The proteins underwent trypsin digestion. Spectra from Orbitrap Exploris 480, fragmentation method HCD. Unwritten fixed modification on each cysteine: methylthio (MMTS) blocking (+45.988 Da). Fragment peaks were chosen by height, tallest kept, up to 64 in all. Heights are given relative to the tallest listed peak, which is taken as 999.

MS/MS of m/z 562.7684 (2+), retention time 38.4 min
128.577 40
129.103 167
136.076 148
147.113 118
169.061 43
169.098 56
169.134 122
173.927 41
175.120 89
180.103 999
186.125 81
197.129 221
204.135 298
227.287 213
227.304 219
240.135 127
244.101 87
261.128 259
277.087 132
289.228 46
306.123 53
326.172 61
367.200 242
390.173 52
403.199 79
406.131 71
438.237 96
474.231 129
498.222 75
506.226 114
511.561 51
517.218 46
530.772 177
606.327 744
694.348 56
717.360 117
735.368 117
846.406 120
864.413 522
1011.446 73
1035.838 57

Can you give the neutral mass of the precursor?
Multiplying (m/z − 1.00728) by 2 gives a neutral mass of 1123.522 Da.

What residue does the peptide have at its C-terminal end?
K (lysine).

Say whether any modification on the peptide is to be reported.
Yes, the peptide is modified: oxidation on M2.

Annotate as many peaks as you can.
y6 (606.327) | y8 (864.413) | y2 (204.135) | b2 (261.128) | y3 (367.200) | b2-CH4SO (197.129) | precursor-CH4SO++ (530.772) | y1-H2O (129.103) | immonium Y (136.076) | int. M(ox)E (277.087) | y9-CH4SO++ (474.231) | int. PAA (240.135) | y8-H2O (846.406) | y1 (147.113) | y7 (735.368) | y7-H2O (717.360) | y9++ (506.226) | y4 (438.237) | y2-H2O (186.125) | int. PAAY (403.199) | y9 (1011.446) | int. M(ox)EE (406.131) | b3-CH4SO (326.172) | int. PA (169.098) | b3 (390.173)

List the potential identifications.
LM(ox)EEPAAYGK, probability 0.99

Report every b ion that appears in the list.
b2 and b3.

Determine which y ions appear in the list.
y1, y2, y3, y4, y6, y7, y8 and y9.

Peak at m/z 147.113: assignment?
The identity of the m/z 147.113 peak is y1: the last residue (K), charge 1+.

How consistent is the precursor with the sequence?
The calculated m/z equals 562.7683; accordingly, the error equals +0.3 ppm.